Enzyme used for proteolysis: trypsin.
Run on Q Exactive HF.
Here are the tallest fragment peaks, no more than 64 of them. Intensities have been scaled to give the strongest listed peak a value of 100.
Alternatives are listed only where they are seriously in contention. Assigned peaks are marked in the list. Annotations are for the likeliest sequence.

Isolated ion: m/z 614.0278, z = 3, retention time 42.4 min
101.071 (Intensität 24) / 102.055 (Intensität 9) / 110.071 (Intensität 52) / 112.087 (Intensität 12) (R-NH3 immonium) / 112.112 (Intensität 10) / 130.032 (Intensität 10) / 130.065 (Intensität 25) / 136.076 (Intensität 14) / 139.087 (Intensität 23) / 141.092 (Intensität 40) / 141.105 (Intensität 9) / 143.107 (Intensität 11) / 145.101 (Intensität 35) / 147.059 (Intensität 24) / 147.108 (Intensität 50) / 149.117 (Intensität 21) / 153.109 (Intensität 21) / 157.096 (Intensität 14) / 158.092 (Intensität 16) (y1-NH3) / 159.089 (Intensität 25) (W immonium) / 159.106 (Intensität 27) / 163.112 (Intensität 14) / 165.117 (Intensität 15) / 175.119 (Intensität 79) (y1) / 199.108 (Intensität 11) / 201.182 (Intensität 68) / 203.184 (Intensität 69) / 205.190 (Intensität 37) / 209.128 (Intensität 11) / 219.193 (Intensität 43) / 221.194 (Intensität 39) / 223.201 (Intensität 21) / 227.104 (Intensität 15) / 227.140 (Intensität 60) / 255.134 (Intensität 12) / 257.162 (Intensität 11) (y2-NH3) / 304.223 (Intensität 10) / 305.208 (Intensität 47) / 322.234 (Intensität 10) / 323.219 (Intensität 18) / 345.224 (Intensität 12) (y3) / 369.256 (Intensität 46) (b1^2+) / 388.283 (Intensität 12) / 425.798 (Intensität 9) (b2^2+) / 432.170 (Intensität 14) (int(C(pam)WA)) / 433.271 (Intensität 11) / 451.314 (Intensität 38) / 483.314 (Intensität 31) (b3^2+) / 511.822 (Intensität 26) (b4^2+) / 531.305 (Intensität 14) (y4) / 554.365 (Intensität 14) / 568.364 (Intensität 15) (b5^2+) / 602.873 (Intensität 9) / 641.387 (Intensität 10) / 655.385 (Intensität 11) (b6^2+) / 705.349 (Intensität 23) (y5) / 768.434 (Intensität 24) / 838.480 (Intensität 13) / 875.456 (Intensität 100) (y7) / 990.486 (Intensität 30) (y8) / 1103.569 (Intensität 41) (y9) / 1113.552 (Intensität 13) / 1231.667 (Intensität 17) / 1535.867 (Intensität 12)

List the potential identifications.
{"(itraq8)-K(itraq8)LDGIC(pam)WAVR": "fairly confident"}

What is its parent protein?
Lipocalin/cytosolic fatty-acid binding domain-containing protein (A0A8C2RW79), residues 197 to 206 (other genes whose proteins hold it: 5).

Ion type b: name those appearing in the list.
b1, b2, b3, b4, b5 and b6.

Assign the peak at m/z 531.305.
The m/z 531.305 peak is y4, meaning the last 4 residues (WAVR), charge 1+.